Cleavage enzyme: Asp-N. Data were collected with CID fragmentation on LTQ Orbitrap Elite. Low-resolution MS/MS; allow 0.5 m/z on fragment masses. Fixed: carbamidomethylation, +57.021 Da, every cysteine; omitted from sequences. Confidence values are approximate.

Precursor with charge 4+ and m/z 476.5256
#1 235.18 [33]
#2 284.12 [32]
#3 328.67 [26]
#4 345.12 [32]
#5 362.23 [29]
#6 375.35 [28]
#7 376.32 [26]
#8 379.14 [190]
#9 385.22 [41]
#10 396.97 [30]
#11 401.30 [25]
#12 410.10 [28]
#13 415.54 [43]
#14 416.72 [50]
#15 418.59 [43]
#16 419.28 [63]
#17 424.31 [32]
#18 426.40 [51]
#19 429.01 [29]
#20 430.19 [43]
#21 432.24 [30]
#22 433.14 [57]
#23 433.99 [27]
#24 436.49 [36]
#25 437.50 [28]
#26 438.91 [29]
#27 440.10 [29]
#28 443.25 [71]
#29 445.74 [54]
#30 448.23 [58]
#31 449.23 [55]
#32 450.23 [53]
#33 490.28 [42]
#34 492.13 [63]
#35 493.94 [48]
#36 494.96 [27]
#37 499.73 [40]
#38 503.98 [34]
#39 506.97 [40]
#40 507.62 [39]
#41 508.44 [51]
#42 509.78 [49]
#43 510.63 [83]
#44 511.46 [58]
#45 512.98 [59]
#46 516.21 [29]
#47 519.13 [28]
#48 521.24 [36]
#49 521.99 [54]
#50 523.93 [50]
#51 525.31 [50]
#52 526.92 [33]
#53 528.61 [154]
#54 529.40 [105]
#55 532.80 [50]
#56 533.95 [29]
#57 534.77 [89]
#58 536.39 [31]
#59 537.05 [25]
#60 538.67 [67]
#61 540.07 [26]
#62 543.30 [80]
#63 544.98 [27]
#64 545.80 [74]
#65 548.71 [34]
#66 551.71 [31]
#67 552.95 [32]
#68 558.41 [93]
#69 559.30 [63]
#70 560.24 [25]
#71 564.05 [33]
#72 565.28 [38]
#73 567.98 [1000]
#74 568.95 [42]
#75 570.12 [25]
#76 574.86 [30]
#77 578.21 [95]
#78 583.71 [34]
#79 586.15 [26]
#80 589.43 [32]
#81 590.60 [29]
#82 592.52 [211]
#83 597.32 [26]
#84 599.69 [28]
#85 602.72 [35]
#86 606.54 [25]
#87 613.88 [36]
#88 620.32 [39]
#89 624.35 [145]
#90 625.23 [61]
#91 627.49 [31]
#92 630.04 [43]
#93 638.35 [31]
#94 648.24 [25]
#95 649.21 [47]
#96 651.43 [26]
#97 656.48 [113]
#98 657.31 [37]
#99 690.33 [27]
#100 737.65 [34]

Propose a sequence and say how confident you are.
DSVQIIIPQNQVKRKH (fairly high, 95%)

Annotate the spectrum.
379.14: y9+++
430.19: b4
534.77: y13+++ or b14-H2O+++
543.30: b5
567.98: y9++ or y14+++
624.35: y10++
656.48: b6
657.31: b6 isotope

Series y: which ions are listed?
y9 and y10.

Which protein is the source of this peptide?
Probable secretory pathway GDP dissociation inhibitor 1 (gdi1, Q10305), residues 315 to 330.

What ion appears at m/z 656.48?
Peak at m/z 656.48, assigned b6: the first 6 residues (DSVQII), charge 1+.